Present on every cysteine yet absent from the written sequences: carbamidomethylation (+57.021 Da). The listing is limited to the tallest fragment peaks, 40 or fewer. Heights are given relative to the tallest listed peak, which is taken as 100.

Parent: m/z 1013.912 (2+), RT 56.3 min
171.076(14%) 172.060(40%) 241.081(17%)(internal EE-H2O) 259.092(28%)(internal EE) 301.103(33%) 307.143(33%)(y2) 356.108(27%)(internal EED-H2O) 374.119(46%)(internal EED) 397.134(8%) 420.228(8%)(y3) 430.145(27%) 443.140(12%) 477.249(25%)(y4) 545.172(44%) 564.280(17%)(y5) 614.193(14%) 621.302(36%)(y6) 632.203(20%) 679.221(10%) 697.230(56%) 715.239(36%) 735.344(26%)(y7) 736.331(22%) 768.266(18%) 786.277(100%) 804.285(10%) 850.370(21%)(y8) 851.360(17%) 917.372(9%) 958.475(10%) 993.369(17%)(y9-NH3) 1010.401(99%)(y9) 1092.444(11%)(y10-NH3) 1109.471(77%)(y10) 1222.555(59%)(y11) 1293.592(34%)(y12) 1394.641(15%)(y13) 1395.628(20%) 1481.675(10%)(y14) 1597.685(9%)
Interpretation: [+43.0058]-EEEDSTALVCDNGSGLCK
Reliability: very strong
Modifications: carbamylation on the N-terminus
Chemical formula: C78H127N23O36S2
Bonds covered: 13 of 17
Taxon: Homo sapiens
Observed mass: 2025.809 Da
Residues whose order the peaks leave open: E1-D4, C17-K18

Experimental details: Sample species: Homo sapiens. Recorded for this sample: material: lung tissue; clinical group: lung adenocarcinoma tumor; method: nanoLC-MS/MS, Q Exactive Plus, data-dependent, label-free. Fragmentation was done with HCD.